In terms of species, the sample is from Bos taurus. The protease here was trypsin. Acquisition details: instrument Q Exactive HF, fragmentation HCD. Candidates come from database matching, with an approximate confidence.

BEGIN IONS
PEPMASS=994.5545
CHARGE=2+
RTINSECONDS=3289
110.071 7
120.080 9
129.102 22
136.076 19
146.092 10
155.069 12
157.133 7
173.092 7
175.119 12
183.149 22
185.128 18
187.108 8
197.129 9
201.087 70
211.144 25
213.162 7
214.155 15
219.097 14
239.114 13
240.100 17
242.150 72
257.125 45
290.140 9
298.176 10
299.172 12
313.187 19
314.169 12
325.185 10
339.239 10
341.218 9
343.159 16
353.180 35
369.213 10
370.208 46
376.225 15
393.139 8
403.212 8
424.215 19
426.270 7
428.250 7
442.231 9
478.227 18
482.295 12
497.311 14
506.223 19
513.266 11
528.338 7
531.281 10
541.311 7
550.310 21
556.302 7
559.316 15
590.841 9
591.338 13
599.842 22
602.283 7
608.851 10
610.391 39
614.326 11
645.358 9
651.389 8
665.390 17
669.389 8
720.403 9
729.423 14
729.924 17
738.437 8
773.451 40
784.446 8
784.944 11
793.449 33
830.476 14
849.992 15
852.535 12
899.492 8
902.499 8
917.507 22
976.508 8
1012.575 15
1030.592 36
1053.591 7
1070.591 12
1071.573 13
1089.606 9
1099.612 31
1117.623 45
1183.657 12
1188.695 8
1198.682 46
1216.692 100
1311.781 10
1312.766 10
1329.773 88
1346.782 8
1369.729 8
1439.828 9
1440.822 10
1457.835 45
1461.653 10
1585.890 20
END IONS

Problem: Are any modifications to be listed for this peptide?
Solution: No, nothing to report.

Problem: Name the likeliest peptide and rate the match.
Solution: KPLSALYGSLSVLQQLAEA
Probability correct: 0.99

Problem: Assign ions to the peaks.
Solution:
136.076 Y immonium
157.133 internal AL-CO
183.149 internal PL-CO
185.128 internal AL
187.108 internal SV
201.087 y2-H2O
211.144 internal PL
213.162 internal VL
214.155 internal LQ-CO
219.097 y2
242.150 internal LQ
257.125 internal QQ
298.176 internal PLS
313.187 internal QLA
314.169 internal LAE
339.239 b3
341.218 internal VLQ
369.213 internal PLSA
370.208 internal LQQ
426.270 b4
428.250 internal SVLQ
442.231 internal QLAE
482.295 internal PLSAL
497.311 b5
513.266 y5-H2O
531.281 y5
550.310 b11-H2O 2+
559.316 b11 2+
599.842 b12-H2O 2+
608.851 b12 2+
610.391 b6
645.358 internal PLSALY
665.390 b13 2+
729.423 b14 2+
729.924 b14 2+ 13C
773.451 b7
784.446 b15-H2O 2+
784.944 b15-NH3 2+
793.449 b15 2+
830.476 b8
849.992 b16 2+
899.492 b9-H2O
917.507 b9
1012.575 b10-H2O
1030.592 b10
1053.591 y10-H2O
1099.612 b11-H2O
1117.623 b11
1188.695 a12
1198.682 b12-H2O
1216.692 b12
1329.773 b13
1439.828 b14-H2O
1440.822 b14-NH3
1457.835 b14
1585.890 b15